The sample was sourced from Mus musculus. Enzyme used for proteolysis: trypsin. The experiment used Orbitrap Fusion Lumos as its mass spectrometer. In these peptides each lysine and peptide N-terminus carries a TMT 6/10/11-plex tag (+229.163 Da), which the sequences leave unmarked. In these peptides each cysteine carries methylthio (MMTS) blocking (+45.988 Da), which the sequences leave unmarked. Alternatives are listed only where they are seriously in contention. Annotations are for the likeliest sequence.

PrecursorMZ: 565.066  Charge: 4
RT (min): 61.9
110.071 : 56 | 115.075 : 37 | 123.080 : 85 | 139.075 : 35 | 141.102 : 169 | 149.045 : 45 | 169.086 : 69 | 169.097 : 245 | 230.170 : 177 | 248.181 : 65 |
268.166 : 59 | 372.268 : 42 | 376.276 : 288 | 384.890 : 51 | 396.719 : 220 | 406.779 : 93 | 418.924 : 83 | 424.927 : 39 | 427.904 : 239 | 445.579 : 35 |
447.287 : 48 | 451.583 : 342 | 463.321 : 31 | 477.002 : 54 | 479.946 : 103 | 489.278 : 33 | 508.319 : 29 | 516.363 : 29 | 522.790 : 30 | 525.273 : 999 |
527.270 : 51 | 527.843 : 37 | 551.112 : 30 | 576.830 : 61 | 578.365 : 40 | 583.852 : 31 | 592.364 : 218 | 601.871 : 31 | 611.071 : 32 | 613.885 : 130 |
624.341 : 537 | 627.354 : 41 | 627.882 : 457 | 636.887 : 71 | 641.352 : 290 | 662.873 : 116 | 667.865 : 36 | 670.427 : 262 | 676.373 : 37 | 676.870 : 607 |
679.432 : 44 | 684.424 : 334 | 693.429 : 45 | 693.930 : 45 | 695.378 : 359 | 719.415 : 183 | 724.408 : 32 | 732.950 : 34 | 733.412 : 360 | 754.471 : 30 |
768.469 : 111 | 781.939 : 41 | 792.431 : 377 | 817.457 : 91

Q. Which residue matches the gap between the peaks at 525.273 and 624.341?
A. Spacing 99.068 -> valine (V), residue mass 99.068.

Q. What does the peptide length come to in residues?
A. 13 residues.

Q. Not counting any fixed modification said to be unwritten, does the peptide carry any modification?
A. The answer is yes: phosphorylation on S3.

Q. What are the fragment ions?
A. 141.102 is internal PA-CO | 169.097 is internal PA | 230.170 is whole tag | 268.166 is internal PAV | 372.268 is b2++ | 376.276 is y1 | 384.890 is b5+++ | 396.719 is y5++ | 406.779 is b3-H3PO4++ | 427.904 is b6+++ | 451.583 is b7+++ | 463.321 is b4-H3PO4++ | 489.278 is b8+++ | 525.273 is y2 | 527.843 is b5-H3PO4++ | 576.830 is b5++ | 592.364 is b6-H3PO4++ | 624.341 is y3 | 627.882 is b7-H3PO4++ | 641.352 is b6++ | 667.865 is b7-H2O++ | 676.870 is b7++ | 684.424 is b8-H3PO4++ | 695.378 is y4 | 724.408 is b8-H2O++ | 732.950 is b9-H3PO4++ | 733.412 is b8++ | 768.469 is b10-H3PO4++ | 781.939 is b9++ | 792.431 is y5 | 817.457 is b10++

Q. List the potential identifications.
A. KRS[+79.9663]IEEAIPAVCK [secure, 99%]

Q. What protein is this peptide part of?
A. Platelet-derived growth factor subunit A (Pdgfa, P20033), residues 85 to 97.

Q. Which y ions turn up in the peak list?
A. y1, y2, y3, y4 and y5.

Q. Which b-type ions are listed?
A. b2, b5, b6, b7, b8, b9 and b10.

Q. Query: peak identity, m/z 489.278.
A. Ion b8+++ is the peak at m/z 489.278: the first 8 residues (KRSIEEAI), charge 3+.